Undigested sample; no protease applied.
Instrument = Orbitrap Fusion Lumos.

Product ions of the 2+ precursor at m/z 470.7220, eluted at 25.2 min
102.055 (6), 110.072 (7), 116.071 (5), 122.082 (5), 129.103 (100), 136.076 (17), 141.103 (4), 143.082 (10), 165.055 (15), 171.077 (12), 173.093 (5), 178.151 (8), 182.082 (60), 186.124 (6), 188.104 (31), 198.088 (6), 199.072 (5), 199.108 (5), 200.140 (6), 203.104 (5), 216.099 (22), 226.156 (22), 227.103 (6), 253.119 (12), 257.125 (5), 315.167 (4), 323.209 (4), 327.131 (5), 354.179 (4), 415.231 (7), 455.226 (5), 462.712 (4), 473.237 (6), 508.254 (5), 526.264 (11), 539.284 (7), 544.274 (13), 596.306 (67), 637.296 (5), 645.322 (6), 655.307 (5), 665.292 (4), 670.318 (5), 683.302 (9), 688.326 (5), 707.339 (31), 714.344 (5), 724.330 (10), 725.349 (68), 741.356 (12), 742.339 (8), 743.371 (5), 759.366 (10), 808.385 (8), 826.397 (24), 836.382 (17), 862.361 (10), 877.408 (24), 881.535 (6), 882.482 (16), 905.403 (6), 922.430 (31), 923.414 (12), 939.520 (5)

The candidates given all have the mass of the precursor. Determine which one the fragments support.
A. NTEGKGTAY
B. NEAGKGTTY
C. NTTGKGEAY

Option A, NTEGKGTAY.

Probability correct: 99%
Explained peaks: imm. E = 102.055, imm. Y = 136.076, TA internal = 173.093, y1 = 182.082, GK internal = 186.124, a2 = 188.104, b2-H2O = 198.088, b2-NH3 = 199.072, b2 = 216.099, y2 = 253.119, EGK internal = 315.167, b3-H2O = 327.131, y5 = 539.284, y6 = 596.306, b7-H2O = 670.318, b7 = 688.326, y7-H2O = 707.339, y7 = 725.349, b8-H2O = 741.356, b8-NH3 = 742.339, b8 = 759.366, y8-H2O = 808.385, y8 = 826.397